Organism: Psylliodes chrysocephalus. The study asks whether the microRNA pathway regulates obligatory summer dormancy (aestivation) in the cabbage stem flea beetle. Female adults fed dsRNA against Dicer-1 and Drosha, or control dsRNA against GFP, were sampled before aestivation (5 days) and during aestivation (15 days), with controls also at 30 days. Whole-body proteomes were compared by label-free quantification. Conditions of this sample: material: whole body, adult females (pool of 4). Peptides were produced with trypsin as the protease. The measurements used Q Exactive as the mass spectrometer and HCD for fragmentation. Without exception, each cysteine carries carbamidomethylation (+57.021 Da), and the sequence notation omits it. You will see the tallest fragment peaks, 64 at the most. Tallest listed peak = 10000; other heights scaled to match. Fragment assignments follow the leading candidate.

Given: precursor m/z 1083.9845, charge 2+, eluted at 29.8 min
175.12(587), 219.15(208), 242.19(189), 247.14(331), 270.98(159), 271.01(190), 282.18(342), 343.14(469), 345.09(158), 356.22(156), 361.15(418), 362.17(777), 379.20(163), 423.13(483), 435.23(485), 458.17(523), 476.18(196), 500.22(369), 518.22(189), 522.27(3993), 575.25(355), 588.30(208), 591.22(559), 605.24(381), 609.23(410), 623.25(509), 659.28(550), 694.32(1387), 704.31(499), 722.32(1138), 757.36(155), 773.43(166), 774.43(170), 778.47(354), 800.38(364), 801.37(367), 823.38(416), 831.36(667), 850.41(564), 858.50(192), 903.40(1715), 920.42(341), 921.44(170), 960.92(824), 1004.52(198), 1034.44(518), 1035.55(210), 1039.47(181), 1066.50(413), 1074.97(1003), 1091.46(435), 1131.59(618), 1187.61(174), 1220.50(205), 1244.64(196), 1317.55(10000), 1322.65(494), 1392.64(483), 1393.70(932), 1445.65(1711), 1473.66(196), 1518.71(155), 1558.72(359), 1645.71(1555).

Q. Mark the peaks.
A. 175.12 -> y1; 435.23 -> y3; 522.27 -> y4; 694.32 -> y6; 831.36 -> y7; 1091.46 -> y9; 1220.50 -> y10; 1317.55 -> y11; 659.28 -> y11^2; 1445.65 -> y12; 1558.72 -> y13; 823.38 -> y14^2; 903.40 -> y15^2; 960.92 -> y16^2; 1034.44 -> y17^2; 247.14 -> b2; 362.17 -> b3; 609.23 -> b5; 722.32 -> b6; 850.41 -> b7; 1473.66 -> b12; 1645.71 -> b14; 591.22 -> b5-H2O; 704.31 -> b6-H2O; 219.15 -> a2; 1074.97 -> precursor-H2O^2; 242.19 -> internal-LK; 343.14 -> internal-CSL-H2O; 361.15 -> internal-CSL; 423.13 -> internal-FDC; 476.18 -> internal-DCSL

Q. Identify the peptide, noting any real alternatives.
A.
1) VFDCSLKPEEMHGDSPYR | firm, 99%

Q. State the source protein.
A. Calreticulin (PSYICH_LOCUS3617, A0A9P0CJQ3), residues 111 to 128.